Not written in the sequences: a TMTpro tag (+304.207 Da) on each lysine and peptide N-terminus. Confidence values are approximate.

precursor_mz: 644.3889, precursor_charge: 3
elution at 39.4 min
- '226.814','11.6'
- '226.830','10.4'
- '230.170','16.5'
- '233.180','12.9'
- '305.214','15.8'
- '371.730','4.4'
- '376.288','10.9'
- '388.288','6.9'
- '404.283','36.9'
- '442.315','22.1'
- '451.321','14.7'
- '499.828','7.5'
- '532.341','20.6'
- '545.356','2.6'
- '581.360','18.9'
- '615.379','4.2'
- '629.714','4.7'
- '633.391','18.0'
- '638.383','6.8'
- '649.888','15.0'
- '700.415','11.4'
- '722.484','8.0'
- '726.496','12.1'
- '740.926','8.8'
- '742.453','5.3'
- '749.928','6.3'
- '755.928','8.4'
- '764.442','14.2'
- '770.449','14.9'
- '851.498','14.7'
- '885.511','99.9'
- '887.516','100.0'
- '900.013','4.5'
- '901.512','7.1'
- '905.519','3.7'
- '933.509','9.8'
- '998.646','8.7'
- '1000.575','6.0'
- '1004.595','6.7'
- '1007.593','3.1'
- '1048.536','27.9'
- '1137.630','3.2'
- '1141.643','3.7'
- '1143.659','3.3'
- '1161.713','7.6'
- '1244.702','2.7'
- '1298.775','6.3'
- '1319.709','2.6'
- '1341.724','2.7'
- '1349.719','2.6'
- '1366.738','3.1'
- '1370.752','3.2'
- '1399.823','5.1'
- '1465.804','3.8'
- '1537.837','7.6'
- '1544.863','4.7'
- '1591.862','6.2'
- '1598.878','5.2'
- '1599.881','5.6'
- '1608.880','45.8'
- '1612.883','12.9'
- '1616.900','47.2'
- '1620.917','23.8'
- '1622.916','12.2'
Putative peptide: VQTHYDKK
Conf.: confident, 99%
Competing matches: none in contention
Mods: only the fixed ones
Elemental formula: C69[13C]21H146N16[15N]6O23
Explained intensity: 37%
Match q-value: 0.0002
Organism: Bdellovibrio bacteriovorus
Order not fixed by the main ion series: none
Marked peaks: y1 at 451.321 | y2++ at 442.315 | y3 at 998.646 | y3++ at 499.828 | y4 at 1161.713 | y4++ at 581.360 | y5 at 1298.775 | y5++ at 649.888 | y6 at 1399.823 | y6++ at 700.415 | y7++ at 764.442 | b1 at 404.283 | b2 at 532.341 | b3 at 633.391 | b4 at 770.449 | b5 at 933.509 | b6 at 1048.536 | b7++ at 740.926 | y7-NH3++ at 755.928 | b3-H2O at 615.379 | a1 at 376.288 | a4 at 742.453 | a5 at 905.519 | parent-H2O+++ at 638.383 | cleaved tag at 305.214

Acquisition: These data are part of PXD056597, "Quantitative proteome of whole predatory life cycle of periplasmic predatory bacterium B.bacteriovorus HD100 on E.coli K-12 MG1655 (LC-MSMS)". The analysed material came from Bdellovibrio bacteriovorus HD100. Enzyme: trypsin. Instrument: Orbitrap Fusion Lumos.